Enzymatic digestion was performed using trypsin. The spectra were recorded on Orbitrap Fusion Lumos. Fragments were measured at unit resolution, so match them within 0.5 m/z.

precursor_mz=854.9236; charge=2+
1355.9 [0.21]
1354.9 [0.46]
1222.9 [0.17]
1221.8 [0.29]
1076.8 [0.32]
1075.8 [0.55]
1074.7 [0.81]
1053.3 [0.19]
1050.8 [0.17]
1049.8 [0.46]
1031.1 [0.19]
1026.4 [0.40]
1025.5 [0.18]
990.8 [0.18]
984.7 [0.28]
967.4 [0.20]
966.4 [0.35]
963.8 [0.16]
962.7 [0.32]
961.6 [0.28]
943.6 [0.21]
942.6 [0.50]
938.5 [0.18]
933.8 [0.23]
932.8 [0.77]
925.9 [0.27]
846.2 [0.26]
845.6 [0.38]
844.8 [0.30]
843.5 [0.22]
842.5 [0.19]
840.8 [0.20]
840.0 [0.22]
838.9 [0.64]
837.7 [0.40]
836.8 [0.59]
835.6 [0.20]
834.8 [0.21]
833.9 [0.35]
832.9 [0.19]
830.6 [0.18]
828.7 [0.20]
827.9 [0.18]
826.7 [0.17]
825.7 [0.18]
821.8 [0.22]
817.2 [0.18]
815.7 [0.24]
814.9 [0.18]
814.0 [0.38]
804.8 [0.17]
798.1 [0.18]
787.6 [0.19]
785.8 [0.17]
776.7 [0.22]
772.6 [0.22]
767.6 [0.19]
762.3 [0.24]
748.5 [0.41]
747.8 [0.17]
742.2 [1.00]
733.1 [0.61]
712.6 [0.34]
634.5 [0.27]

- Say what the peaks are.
  634.5 (y11++); 742.2 (y13++); 748.5 (y7+); 830.6 (b7-H2O+); 846.2 (p-H2O++); 961.6 (b8+); 962.7 (y9+); 963.8 (y9+ isotope); 1049.8 (y10+); 1050.8 (y10+ isotope); 1354.9 (y12+); 1355.9 (y12+ isotope)

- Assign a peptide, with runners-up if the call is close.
  LIQSW[Dioxidation]STLDDSVANK (confidence 90%)

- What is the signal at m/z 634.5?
  The ion y11++ gives the peak at m/z 634.5; it corresponds to the last 11 residues (WSTLDDSVANK), charge 2+.

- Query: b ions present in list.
  b8.

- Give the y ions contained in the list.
  y7, y9, y10, y11, y12 and y13.

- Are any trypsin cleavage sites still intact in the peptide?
  None were missed.